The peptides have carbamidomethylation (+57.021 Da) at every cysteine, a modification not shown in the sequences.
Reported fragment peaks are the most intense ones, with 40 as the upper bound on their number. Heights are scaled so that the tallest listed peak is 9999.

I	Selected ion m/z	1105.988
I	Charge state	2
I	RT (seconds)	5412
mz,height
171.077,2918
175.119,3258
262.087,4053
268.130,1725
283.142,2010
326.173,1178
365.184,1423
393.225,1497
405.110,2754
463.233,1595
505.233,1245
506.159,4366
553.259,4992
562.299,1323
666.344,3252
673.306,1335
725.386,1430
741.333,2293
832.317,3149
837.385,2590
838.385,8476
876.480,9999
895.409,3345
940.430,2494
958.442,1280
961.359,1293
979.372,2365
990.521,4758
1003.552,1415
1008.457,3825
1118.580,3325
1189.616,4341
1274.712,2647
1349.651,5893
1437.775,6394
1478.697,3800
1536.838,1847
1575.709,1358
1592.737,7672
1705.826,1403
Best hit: TCEDINECAQNPLLCAFR (99%)
Share of listed intensity explained: 53% | Bonds covered: 13 of 17 | Source protein: Fibrillin-1 (FBN1, P35555) | Measured neutral mass: 2209.961 Da | Termini: one end was not made by the enzyme
Fragment assignments: 175.12 -> y1, 262.09 -> b2, 393.23 -> y3, 405.11 -> int. CED, 506.16 -> b4, 553.26 -> y4, 666.34 -> y5, 876.48 -> y7, 990.52 -> y8, 1118.58 -> y9, 1189.62 -> y10, 1349.65 -> y11, 1478.70 -> y12, 1575.71 -> y13-NH3, 1592.74 -> y13, 1705.83 -> y14

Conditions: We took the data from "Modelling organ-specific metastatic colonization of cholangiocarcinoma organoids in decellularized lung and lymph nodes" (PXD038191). Species sampled: Homo sapiens. enzyme=trypsin. Tandem mass spectra were obtained on Orbitrap Fusion Lumos by means of HCD fragmentation.